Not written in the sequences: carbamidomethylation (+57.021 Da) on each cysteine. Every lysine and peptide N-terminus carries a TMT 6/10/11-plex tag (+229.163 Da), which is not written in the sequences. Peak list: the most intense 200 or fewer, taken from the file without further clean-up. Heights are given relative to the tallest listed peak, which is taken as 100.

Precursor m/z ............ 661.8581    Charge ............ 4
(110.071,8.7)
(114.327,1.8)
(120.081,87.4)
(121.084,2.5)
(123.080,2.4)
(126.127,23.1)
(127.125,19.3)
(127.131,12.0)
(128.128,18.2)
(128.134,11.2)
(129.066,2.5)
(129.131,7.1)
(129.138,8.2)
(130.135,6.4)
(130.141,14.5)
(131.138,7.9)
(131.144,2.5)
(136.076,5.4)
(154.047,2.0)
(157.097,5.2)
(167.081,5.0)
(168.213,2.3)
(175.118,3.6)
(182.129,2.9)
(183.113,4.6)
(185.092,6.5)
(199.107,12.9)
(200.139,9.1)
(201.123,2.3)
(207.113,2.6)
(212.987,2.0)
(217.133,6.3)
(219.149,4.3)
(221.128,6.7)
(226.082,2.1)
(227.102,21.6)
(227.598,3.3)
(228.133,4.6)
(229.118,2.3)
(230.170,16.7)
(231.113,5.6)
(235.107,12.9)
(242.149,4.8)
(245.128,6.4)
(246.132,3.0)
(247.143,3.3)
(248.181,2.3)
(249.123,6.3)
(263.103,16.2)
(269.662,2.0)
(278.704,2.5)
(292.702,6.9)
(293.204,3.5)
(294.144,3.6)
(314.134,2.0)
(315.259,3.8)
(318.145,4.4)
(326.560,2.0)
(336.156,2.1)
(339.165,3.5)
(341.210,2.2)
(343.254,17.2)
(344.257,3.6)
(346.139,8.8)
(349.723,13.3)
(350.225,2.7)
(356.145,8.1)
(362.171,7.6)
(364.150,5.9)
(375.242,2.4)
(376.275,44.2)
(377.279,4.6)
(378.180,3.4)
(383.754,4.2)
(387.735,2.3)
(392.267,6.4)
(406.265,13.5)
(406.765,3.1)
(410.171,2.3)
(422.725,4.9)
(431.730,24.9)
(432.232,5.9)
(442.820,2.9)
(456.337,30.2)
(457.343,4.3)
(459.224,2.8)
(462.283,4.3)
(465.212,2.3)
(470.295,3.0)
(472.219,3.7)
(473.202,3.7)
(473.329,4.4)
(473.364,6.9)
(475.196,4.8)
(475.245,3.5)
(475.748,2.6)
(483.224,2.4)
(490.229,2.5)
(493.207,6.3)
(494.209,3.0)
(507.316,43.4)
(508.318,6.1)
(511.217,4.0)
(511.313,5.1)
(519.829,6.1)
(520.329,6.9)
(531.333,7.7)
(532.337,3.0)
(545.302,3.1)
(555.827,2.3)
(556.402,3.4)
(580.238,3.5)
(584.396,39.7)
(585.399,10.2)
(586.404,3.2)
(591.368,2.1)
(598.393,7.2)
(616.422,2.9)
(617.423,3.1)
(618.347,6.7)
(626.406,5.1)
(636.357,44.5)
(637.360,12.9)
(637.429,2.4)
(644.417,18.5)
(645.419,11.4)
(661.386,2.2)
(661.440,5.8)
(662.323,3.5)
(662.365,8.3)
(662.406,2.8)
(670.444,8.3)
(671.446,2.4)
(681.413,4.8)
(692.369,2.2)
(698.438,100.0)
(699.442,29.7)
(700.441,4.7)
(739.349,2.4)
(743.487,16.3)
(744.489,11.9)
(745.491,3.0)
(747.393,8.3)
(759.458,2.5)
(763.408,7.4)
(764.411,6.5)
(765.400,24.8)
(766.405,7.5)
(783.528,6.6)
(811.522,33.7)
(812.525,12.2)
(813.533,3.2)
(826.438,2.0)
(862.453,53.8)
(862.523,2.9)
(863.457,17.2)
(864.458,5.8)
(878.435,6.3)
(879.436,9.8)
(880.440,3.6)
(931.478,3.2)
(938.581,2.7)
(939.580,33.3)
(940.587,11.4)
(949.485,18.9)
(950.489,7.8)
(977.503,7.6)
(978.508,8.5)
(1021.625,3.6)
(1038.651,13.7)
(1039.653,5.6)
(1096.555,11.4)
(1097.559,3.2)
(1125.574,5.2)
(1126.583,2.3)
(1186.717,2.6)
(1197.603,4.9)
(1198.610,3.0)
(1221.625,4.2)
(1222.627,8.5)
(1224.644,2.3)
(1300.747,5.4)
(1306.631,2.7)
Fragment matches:
376.28 y1
507.32 y2
636.36 y3
765.40 y4
862.45 y5
431.73 y5++
949.49 y6
475.25 y6++
1096.56 y7
1197.60 y8
343.25 b1
456.34 b2
584.40 b3
698.44 b4
811.52 b5
939.58 b6
1038.65 b7
1300.75 b9
618.35 y3-H2O
747.39 y4-H2O
422.73 y5-H2O++
931.48 y6-H2O
681.41 b4-NH3
1021.63 b7-NH3
315.26 a1
556.40 a3
670.44 a4
783.53 a5
157.10 internal SP-CO
167.08 internal SP-H2O
185.09 internal SP
199.11 internal PE-CO
200.14 internal NI-CO
207.11 internal FS-CO
219.15 internal VF-CO
221.13 internal FT-CO
227.10 internal PE
228.13 internal NI
231.11 internal FT-H2O
235.11 internal FS
242.15 internal LQ
247.14 internal VF
249.12 internal FT
263.10 internal FD
314.13 internal SPE
318.15 internal TFS-H2O
336.16 internal TFS
346.14 internal DFT-H2O
356.15 internal PEE
362.17 internal VFD
364.15 internal DFT
410.17 internal FDF
483.22 internal FTFS
490.23 internal QVFD
511.22 internal FDFT
120.08 immonium F
230.17 cleaved tag
126.13 reporter
127.13 reporter
127.13 reporter
128.13 reporter
128.13 reporter
129.13 reporter
129.14 reporter
130.14 reporter
130.14 reporter
131.14 reporter
131.14 reporter
121.08 immonium F isotope
344.26 b1 isotope
377.28 y1 isotope
432.23 y5++ isotope
457.34 b2 isotope
475.75 y6++ isotope
508.32 y2 isotope
585.40 b3 isotope
586.40 b3 2nd isotope
637.36 y3 isotope
671.45 a4 isotope
699.44 b4 isotope
700.44 b4 2nd isotope
766.41 y4 isotope
812.53 b5 isotope
813.53 b5 2nd isotope
863.46 y5 isotope
864.46 y5 2nd isotope
940.59 b6 isotope
950.49 y6 isotope
1039.65 b7 isotope
1097.56 y7 isotope
1198.61 y8 isotope
First choice: ILQNIQVFDFTFSPEEMK
How sure: firm
Modifications: only the fixed ones; Calculated monoisotopic mass: 2643.4024 Da; Cleavages seen: 16 of 17; Precursor neutral mass: 2643.403 Da; Stretches of unproven order: F8-D9

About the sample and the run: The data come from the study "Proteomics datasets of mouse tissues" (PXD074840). The analysed material came from Mus musculus. Sample details: strain: C57BL/6N; sex: male and female mixed in TMT set. The protease here was trypsin. Data were collected with HCD fragmentation on Orbitrap Exploris 240.